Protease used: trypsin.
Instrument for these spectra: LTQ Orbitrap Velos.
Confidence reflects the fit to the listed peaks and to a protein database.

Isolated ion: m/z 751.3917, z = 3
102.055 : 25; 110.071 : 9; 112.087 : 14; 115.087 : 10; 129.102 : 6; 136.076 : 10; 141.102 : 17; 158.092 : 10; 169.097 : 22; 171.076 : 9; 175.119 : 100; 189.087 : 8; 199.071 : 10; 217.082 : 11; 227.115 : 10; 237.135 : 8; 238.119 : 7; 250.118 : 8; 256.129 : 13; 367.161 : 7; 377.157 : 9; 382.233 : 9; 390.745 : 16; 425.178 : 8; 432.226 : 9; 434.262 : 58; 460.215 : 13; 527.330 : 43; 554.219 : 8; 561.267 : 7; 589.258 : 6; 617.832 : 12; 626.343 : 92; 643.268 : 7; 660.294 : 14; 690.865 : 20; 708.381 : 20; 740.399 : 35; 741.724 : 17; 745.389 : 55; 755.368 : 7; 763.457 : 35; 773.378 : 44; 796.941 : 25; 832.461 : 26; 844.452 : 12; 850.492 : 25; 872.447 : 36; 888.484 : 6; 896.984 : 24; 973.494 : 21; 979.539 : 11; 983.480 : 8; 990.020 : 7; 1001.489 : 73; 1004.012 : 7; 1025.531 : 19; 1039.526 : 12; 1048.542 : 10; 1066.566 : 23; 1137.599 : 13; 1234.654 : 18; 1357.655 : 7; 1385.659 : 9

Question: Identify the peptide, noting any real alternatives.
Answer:
#1 ESSREALVEPASESPRPALAR (very strong)

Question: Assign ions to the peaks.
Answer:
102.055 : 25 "a1"; 110.071 : 9 "?"; 112.087 : 14 "imm R-NH3"; 115.087 : 10 "?"; 129.102 : 6 "?"; 136.076 : 10 "?"; 141.102 : 17 "PA-CO internal"; 158.092 : 10 "y1-NH3"; 169.097 : 22 "PA internal"; 171.076 : 9 "?"; 175.119 : 100 "y1"; 189.087 : 8 "a2"; 199.071 : 10 "b2-H2O"; 217.082 : 11 "b2"; 227.115 : 10 "?"; 237.135 : 8 "?"; 238.119 : 7 "PAS-H2O internal"; 250.118 : 8 "?"; 256.129 : 13 "PAS internal"; 367.161 : 7 "?"; 377.157 : 9 "?"; 382.233 : 9 "y7-NH3²⁺"; 390.745 : 16 "y7²⁺"; 425.178 : 8 "?"; 432.226 : 9 "?"; 434.262 : 58 "y8²⁺"; 460.215 : 13 "b4"; 527.330 : 43 "y5"; 554.219 : 8 "?"; 561.267 : 7 "a5"; 589.258 : 6 "b5"; 617.832 : 12 "y12-NH3²⁺"; 626.343 : 92 "y12²⁺"; 643.268 : 7 "b6-NH3"; 660.294 : 14 "b6"; 690.865 : 20 "y13²⁺"; 708.381 : 20 "y20³⁺"; 740.399 : 35 "y14²⁺"; 741.724 : 17 "?"; 745.389 : 55 "precursor-H2O³⁺"; 755.368 : 7 "b7-H2O"; 763.457 : 35 "y7-NH3"; 773.378 : 44 "b7"; 796.941 : 25 "y15²⁺"; 832.461 : 26 "y16²⁺"; 844.452 : 12 "a8"; 850.492 : 25 "y8-NH3"; 872.447 : 36 "b8"; 888.484 : 6 "?"; 896.984 : 24 "y17²⁺"; 973.494 : 21 "a9"; 979.539 : 11 "y9-NH3"; 983.480 : 8 "b9-H2O"; 990.020 : 7 "?"; 1001.489 : 73 "b9"; 1004.012 : 7 "b19²⁺"; 1025.531 : 19 "?"; 1039.526 : 12 "b20²⁺"; 1048.542 : 10 "?"; 1066.566 : 23 "y10-NH3"; 1137.599 : 13 "y11-NH3"; 1234.654 : 18 "y12-NH3"; 1357.655 : 7 "a13"; 1385.659 : 9 "b13"